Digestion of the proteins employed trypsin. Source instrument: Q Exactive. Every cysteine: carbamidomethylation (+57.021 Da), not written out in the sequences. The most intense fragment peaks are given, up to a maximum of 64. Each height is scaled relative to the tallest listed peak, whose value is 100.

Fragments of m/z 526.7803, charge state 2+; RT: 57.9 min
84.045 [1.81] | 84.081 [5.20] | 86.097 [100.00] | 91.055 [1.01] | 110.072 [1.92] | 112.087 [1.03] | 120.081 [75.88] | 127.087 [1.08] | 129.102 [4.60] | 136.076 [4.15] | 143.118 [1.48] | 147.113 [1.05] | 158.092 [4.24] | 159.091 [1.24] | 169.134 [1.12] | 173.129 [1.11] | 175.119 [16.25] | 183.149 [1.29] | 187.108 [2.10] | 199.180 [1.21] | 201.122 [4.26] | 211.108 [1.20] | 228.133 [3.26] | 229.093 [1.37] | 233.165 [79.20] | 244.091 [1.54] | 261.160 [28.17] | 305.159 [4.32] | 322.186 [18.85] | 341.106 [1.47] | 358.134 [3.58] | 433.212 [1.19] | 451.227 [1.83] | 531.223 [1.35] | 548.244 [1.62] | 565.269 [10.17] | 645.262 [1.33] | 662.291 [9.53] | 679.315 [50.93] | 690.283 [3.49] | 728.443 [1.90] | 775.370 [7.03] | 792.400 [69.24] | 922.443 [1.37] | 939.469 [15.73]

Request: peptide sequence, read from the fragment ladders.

Since the precursor at m/z 526.7803 has charge 2+, its neutral mass is 1051.546 Da.

We read the y series from the C-terminus, starting from water plus a proton (19.018):
y1 175.119: +156.101 = R
y2 322.186: +147.067 = F
y3 451.227: +129.041 = E
y4 565.269: +114.042 = N
y5 679.315: +114.046 = N
y6 792.400: +113.085 = L/I
y7 939.469: +147.069 = F
Remaining mass between the last y ion and MH+: 113.08 = L/I

matched_peptide = LFINNEFR; calculated_mass = 1051.545 Da. The steps do not tell L from I, so the letters chosen there are not shown by the ladders.

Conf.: 0.99
Explained peaks:
ion	m/z
immonium E-H2O	84.045
immonium L/I	86.097
immonium R-NH3	112.087
immonium F	120.081
y1-NH3	158.092
y1	175.119
int. IN	228.133
int. NN	229.093
a2	233.165
int. NE	244.091
b2	261.160
y2-NH3	305.159
y2	322.186
int. NNE	358.134
y3	451.227
y4-NH3	548.244
y4	565.269
y5-NH3	662.291
y5	679.315
y6-NH3	775.370
y6	792.400
y7-NH3	922.443
y7	939.469